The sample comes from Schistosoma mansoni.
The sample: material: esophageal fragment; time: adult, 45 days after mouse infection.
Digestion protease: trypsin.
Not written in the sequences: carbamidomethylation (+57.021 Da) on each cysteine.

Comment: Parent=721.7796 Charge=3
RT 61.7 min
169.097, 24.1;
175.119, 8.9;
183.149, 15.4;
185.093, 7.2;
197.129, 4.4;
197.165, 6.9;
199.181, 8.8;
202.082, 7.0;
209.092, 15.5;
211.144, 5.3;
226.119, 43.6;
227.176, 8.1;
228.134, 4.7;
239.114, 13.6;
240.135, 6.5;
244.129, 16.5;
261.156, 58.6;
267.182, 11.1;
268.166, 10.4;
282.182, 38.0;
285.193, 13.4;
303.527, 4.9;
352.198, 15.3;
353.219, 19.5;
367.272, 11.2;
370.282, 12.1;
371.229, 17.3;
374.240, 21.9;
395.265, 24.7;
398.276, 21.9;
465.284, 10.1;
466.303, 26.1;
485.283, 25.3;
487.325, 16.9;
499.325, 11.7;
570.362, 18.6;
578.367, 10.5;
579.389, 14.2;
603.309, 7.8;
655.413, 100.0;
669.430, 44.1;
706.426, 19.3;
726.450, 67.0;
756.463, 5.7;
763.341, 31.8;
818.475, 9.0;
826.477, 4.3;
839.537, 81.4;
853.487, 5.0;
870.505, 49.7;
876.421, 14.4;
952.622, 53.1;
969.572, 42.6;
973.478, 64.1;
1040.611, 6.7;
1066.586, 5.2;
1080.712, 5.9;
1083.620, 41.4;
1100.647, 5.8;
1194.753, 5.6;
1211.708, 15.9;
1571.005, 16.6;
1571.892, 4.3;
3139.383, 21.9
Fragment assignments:
655.41	y6
839.54	y8
726.45	y7
261.16	y2
952.62	y9
870.51	b9
669.43	b7
969.57	b10
1083.62	b11
282.18	int IAP
395.27	int IIAP
169.10	b2-NH3
374.24	y3
398.28	b4
353.22	int IAPA
570.36	b6
371.23	int GVLT
487.33	y4
244.13	y2-NH3
1211.71	b12
285.19	b3
370.28	a4
499.33	b5
267.18	b3-H2O
268.17	b3-NH3
199.18	int II-CO
227.18	int II
202.08	int SN
240.14	int APA
1080.71	y10
756.46	b8
1194.75	y11
1066.59	b11-NH3
853.49	b9-NH3
228.13	int IN
Peptide: KGVLTAVSNVNKIIAPALINK
ID confidence: 0.99
Modified residues: none | Elemental formula: C98H175N27O27 | Error: +0.9 ppm | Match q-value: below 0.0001 | Observed mass: 2162.317 Da
Probably mixed in: THLLLQLDGTTPICEEIGR, 3+, precursor 722.71. Ions: y1 175.12, b2 239.11, b3 352.20, b4 465.28, b5 578.37, y5 603.31, b6 706.43, y6 763.34, y7 876.42, y8 973.48